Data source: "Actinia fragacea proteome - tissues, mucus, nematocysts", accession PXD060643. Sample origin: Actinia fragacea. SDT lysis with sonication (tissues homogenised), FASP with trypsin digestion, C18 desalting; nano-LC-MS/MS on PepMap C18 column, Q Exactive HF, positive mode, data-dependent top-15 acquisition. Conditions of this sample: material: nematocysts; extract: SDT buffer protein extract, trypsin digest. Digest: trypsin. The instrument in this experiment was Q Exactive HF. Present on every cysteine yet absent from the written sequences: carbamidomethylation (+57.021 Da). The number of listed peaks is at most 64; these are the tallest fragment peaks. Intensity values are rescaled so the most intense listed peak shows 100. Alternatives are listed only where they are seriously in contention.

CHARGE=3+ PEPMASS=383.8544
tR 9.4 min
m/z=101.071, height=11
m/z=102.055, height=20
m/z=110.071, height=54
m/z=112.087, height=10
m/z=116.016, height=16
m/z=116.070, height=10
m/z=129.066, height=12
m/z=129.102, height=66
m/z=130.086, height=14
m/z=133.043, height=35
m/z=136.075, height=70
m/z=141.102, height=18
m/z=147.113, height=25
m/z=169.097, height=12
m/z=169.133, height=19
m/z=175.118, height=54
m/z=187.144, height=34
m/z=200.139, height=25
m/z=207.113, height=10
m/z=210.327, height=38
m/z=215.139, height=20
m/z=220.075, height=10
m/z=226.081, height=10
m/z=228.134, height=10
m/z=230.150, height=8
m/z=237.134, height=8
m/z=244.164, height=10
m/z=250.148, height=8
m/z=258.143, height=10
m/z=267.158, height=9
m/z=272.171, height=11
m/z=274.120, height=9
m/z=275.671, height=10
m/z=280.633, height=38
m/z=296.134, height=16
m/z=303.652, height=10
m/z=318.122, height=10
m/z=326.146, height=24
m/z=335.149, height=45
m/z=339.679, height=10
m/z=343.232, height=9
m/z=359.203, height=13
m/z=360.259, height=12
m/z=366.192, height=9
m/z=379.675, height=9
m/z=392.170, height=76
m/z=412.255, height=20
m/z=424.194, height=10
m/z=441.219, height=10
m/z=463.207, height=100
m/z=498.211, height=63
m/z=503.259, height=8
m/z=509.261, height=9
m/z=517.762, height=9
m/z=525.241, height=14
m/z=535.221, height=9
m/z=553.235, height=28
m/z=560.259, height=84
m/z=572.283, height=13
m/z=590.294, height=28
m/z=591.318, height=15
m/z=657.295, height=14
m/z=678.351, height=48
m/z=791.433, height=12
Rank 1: KTICSPAGCR [secure, 99%]
PTMs: only the fixed ones | Molecular formula: C45H80N16O15S2 | Monoisotopic mass: 1148.5430 Da | Matched intensity: 36% | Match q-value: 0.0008 | Protein: Uncharacterized protein LOC116297518 (LOC116297518, A0A6P8I943)
Assigned peaks:
m/z=101.071, height=11, assignment=unknown
m/z=102.055, height=20, assignment=unknown
m/z=110.071, height=54, assignment=unknown
m/z=112.087, height=10, assignment=immonium R-NH3
m/z=116.016, height=16, assignment=unknown
m/z=116.070, height=10, assignment=unknown
m/z=129.066, height=12, assignment=unknown
m/z=129.102, height=66, assignment=unknown
m/z=130.086, height=14, assignment=unknown
m/z=133.043, height=35, assignment=immonium C(cam)
m/z=136.075, height=70, assignment=unknown
m/z=141.102, height=18, assignment=unknown
m/z=147.113, height=25, assignment=unknown
m/z=169.097, height=12, assignment=unknown
m/z=169.133, height=19, assignment=unknown
m/z=175.118, height=54, assignment=y1
m/z=187.144, height=34, assignment=unknown
m/z=200.139, height=25, assignment=unknown
m/z=207.113, height=10, assignment=unknown
m/z=210.327, height=38, assignment=unknown
m/z=215.139, height=20, assignment=unknown
m/z=220.075, height=10, assignment=unknown
m/z=226.081, height=10, assignment=unknown
m/z=228.134, height=10, assignment=unknown
m/z=230.150, height=8, assignment=b2
m/z=237.134, height=8, assignment=unknown
m/z=244.164, height=10, assignment=unknown
m/z=250.148, height=8, assignment=unknown
m/z=258.143, height=10, assignment=unknown
m/z=267.158, height=9, assignment=unknown
m/z=272.171, height=11, assignment=unknown
m/z=274.120, height=9, assignment=unknown
m/z=275.671, height=10, assignment=unknown
m/z=280.633, height=38, assignment=y5++
m/z=296.134, height=16, assignment=unknown
m/z=303.652, height=10, assignment=unknown
m/z=318.122, height=10, assignment=y2-NH3
m/z=326.146, height=24, assignment=unknown
m/z=335.149, height=45, assignment=y2
m/z=339.679, height=10, assignment=unknown
m/z=343.232, height=9, assignment=b3
m/z=359.203, height=13, assignment=unknown
m/z=360.259, height=12, assignment=unknown
m/z=366.192, height=9, assignment=unknown
m/z=379.675, height=9, assignment=unknown
m/z=392.170, height=76, assignment=y3
m/z=412.255, height=20, assignment=unknown
m/z=424.194, height=10, assignment=unknown
m/z=441.219, height=10, assignment=unknown
m/z=463.207, height=100, assignment=y4
m/z=498.211, height=63, assignment=unknown
m/z=503.259, height=8, assignment=b4
m/z=509.261, height=9, assignment=unknown
m/z=517.762, height=9, assignment=unknown
m/z=525.241, height=14, assignment=unknown
m/z=535.221, height=9, assignment=unknown
m/z=553.235, height=28, assignment=unknown
m/z=560.259, height=84, assignment=y5
m/z=572.283, height=13, assignment=b5-H2O
m/z=590.294, height=28, assignment=b5
m/z=591.318, height=15, assignment=unknown
m/z=657.295, height=14, assignment=unknown
m/z=678.351, height=48, assignment=unknown
m/z=791.433, height=12, assignment=unknown